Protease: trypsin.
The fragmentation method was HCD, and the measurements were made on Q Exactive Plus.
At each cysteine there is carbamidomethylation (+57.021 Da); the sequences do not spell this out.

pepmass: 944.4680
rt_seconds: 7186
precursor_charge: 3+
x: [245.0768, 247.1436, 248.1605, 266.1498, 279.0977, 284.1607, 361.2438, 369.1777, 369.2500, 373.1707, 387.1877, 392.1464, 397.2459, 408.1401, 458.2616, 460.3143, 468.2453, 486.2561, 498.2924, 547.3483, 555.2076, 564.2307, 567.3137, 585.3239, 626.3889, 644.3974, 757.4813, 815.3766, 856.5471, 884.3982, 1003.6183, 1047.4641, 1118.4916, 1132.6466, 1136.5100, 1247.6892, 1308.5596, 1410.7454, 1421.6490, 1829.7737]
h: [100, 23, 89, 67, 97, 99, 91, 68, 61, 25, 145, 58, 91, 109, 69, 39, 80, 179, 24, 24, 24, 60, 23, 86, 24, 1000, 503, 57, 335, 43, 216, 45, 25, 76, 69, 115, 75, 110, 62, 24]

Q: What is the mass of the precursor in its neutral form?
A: Using (m/z − 1.00728) × 3, the mass is 2830.382 Da.

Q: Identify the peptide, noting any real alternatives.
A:
#1 SALDVVDDSYAN(+0.98)GIYDEFVIPSVITK: fairly confident, 95%

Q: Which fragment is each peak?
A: 248.1605 -> y2; 361.2438 -> y3; 460.3143 -> y4; 547.3483 -> y5; 644.3974 -> y6; 757.4813 -> y7; 856.5471 -> y8; 1003.6183 -> y9; 1247.6892 -> y11; 1410.7454 -> y12; 387.1877 -> b4; 486.2561 -> b5; 585.3239 -> b6; 815.3766 -> b8; 1136.5100 -> b11; 1308.5596 -> b13; 1421.6490 -> b14; 626.3889 -> y6-H2O; 369.1777 -> b4-H2O; 468.2453 -> b5-H2O; 567.3137 -> b6-H2O; 884.3982 -> b9-H2O; 1047.4641 -> b10-H2O; 1118.4916 -> b11-H2O; 458.2616 -> a5; 245.0768 -> DE internal; 247.1436 -> FV internal; 266.1498 -> PSV-H2O internal; 279.0977 -> YD internal; 284.1607 -> PSV internal; 392.1464 -> DEF internal; 397.2459 -> VIPS internal; 408.1401 -> YDE internal; 498.2924 -> PSVIT internal; 555.2076 -> YDEF internal

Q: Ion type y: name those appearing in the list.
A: y2, y3, y4, y5, y6, y7, y8, y9, y11 and y12.